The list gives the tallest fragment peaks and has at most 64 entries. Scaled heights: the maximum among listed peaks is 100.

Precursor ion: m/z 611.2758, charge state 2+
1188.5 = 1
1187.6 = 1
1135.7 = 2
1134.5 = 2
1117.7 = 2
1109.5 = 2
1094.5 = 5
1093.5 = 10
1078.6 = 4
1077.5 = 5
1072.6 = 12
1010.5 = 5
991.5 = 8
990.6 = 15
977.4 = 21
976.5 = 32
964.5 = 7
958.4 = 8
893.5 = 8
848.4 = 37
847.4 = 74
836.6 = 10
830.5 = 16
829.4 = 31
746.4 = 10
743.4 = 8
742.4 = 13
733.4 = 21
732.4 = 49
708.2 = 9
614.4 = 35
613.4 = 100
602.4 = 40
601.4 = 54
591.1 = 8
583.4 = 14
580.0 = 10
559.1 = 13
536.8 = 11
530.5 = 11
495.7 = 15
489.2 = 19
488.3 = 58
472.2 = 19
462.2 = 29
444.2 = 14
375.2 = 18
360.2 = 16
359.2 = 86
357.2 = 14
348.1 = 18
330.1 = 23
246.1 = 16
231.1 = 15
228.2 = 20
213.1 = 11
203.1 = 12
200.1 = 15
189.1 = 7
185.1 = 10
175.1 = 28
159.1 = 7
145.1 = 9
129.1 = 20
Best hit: SGTEDMLEPSR [99%]
Formula: C48H80N14O21S
Monoisotopic mass: 1220.5343 Da
Error: +2.2 ppm
Cleavages seen: 9 of 10
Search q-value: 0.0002
Protein match: RIKEN cDNA 2900026A02 gene (2900026A02Rik, A0A1B0GR85)
Protein positions: 1018-1028
Organism: Mus musculus
Annotated peaks:
1188.5 = 1 n/a
1187.6 = 1 n/a
1135.7 = 2 n/a
1134.5 = 2 y10
1117.7 = 2 n/a
1109.5 = 2 n/a
1094.5 = 5 n/a
1093.5 = 10 n/a
1078.6 = 4 y9 isotope
1077.5 = 5 y9
1072.6 = 12 n/a
1010.5 = 5 n/a
991.5 = 8 n/a
990.6 = 15 n/a
977.4 = 21 y8 isotope
976.5 = 32 y8
964.5 = 7 n/a
958.4 = 8 y8-H2O
893.5 = 8 n/a
848.4 = 37 y7 isotope
847.4 = 74 y7
836.6 = 10 n/a
830.5 = 16 n/a
829.4 = 31 n/a
746.4 = 10 n/a
743.4 = 8 n/a
742.4 = 13 n/a
733.4 = 21 y6 isotope
732.4 = 49 y6
708.2 = 9 n/a
614.4 = 35 n/a
613.4 = 100 n/a
602.4 = 40 n/a
601.4 = 54 y5
591.1 = 8 n/a
583.4 = 14 n/a
580.0 = 10 n/a
559.1 = 13 n/a
536.8 = 11 n/a
530.5 = 11 n/a
495.7 = 15 n/a
489.2 = 19 y4 isotope
488.3 = 58 y4
472.2 = 19 b5-H2O
462.2 = 29 a5
444.2 = 14 n/a
375.2 = 18 b4
360.2 = 16 y3 isotope
359.2 = 86 y3
357.2 = 14 b4-H2O
348.1 = 18 n/a
330.1 = 23 n/a
246.1 = 16 b3
231.1 = 15 n/a
228.2 = 20 b3-H2O
213.1 = 11 n/a
203.1 = 12 n/a
200.1 = 15 n/a
189.1 = 7 n/a
185.1 = 10 n/a
175.1 = 28 y1
159.1 = 7 n/a
145.1 = 9 b2
129.1 = 20 n/a

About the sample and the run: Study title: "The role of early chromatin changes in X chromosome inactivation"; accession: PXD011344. Sample source (organism): Mus musculus. The study examines the order of chromatin and transcription changes during X chromosome loss of activity, induced by doxycycline-driven Xist expression in female mouse embryonic stem cells. To find HDAC3 interaction partners, anti-FLAG immunoprecipitations from endogenously 3xFLAG-tagged HDAC3 cells were compared with untagged parental cells by label-free mass spectrometry, in five replicates each. Recorded for this sample: strain: TX1072 female embryonic stem cell line or derived clone; material: embryonic stem cell nuclear extract; extract: anti-FLAG immunoprecipitation, on-bead digest. Peptides were generated by digestion with trypsin. Acquisition details: instrument Orbitrap Fusion, fragmentation HCD. Fragment m/z values are accurate only to about 0.5.